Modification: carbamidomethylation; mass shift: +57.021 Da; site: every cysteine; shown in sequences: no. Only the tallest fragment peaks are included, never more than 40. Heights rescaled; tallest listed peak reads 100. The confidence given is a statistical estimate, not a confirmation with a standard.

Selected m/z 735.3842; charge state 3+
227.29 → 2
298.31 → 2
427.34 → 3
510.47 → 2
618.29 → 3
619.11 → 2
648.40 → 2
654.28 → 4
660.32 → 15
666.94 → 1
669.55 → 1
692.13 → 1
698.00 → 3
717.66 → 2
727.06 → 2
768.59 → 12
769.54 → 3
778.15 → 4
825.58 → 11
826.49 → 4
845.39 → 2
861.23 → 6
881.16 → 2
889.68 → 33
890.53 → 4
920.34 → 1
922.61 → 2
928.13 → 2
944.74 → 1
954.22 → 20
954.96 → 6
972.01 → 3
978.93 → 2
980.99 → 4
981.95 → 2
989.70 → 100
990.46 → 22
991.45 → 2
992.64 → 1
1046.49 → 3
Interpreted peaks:
y14(2+)	768.59
y15(2+) +N	825.58
y16(2+) +A	861.23
y17(2+) +G	889.68
y18(2+) +E	954.22
y19(2+) +A	989.70
y20(2+) +I	1046.49
y20(3+)	698.00
b2 +II	227.29
b3 +A	298.31
b4 +E	427.34
y19(3+) or y5-17	660.32
Top candidate: IIAEGANGPTTMGADKIFLER [fairly confident, 90%]
PTMs: none
Chemical formula: C96H158N26O31S
Error: +0.0 ppm
Cleavages seen: 7 of 20
Observed mass: 2203.131 Da
Order not fixed by the main ion series: G8-R21

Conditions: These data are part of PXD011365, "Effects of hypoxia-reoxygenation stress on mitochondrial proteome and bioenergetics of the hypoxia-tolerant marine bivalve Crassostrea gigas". Taxonomy: Magallana gigas. For digestion, trypsin was used. Low-resolution MS/MS; allow 0.5 m/z on fragment masses.